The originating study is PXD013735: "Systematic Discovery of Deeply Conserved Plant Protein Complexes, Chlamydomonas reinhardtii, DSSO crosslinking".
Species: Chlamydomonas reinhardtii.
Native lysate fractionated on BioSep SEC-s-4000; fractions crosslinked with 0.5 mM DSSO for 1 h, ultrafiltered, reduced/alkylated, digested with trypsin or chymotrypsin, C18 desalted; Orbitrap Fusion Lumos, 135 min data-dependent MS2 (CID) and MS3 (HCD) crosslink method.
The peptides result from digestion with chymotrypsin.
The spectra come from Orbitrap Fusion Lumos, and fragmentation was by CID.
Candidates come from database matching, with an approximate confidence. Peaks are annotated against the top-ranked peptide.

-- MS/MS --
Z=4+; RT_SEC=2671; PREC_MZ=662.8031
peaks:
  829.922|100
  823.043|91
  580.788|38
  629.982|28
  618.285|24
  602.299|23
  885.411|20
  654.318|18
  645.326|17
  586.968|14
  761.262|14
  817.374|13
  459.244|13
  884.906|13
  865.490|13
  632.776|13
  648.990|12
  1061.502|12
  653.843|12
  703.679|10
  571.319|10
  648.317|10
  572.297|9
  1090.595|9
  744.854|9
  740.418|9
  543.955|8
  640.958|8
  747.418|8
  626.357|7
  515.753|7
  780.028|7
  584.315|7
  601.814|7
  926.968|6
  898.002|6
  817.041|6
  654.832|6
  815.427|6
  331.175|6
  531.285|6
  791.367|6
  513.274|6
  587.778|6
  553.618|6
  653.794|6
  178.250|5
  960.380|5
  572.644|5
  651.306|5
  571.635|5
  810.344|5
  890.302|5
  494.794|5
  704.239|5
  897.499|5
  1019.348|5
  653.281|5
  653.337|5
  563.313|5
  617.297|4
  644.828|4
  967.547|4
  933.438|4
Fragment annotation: 704.239 y5, 761.262 y6 +G, 890.302 y7 +E, 1019.348 y8 +E, 494.794 b8²⁺, 815.427 b15²⁺, 543.955 b15³⁺, 586.968 b16³⁺ +E, 629.982 b17³⁺ +E, 648.990 b18³⁺ +G, 780.028 b21³⁺ +YDD, 823.043 b22³⁺ +E, 563.313 b10-NH3²⁺
Top hit: KFKVKEIDPGTGEAEEEGYDDEY
Probability: 0.90
Next best: -
Mods: none
Formula: C116H170N26O45
Calculated mass: 2647.1813 Da
Precursor mass error: +0.7 ppm
Intensity explained: 27%
Organism: Chlamydomonas reinhardtii